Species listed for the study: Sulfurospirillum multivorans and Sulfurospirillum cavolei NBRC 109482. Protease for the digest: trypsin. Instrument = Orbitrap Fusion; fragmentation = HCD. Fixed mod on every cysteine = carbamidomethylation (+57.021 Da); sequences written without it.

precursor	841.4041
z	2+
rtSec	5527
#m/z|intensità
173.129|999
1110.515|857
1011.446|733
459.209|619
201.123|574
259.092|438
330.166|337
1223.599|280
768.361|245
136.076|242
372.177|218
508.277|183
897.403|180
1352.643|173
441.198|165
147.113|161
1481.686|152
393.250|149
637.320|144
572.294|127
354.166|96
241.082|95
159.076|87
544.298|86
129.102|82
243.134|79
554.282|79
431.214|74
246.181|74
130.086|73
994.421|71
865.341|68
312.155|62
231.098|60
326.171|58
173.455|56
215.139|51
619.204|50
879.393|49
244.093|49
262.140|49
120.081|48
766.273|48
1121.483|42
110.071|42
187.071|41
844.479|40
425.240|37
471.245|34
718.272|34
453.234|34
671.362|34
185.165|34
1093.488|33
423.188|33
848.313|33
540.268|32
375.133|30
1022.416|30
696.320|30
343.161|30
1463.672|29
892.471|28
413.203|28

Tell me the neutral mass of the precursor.
Using (m/z − 1.00728) × 2, the mass is 1680.794 Da.

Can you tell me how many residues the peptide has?
Residue count: 14.

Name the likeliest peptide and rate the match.
SIEEIVNEMEDFVK [very high]

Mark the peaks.
120.08 Imm-F
129.10 y1-H2O
130.09 y1-NH3
147.11 y1
173.13 a2
201.12 b2
215.14 internal IE-CO
231.10 internal EE-CO
241.08 internal EE-H2O
243.13 internal IE
244.09 internal NE
246.18 y2
259.09 internal EE
312.16 b3-H2O
330.17 b3
343.16 internal VNE
354.17 internal IEE-H2O
372.18 internal IEE
375.13 internal NEM
393.25 y3
431.21 a4
441.20 b4-H2O
459.21 b4
471.25 internal EEIV
508.28 y4
544.30 a5
554.28 b5-H2O
572.29 b5
637.32 y5
671.36 b6
768.36 y6
879.39 y7-H2O
897.40 y7
994.42 y8-NH3
1011.45 y8
1093.49 y9-NH3
1110.52 y9
1223.60 y10
1352.64 y11
1463.67 y12-H2O
1481.69 y12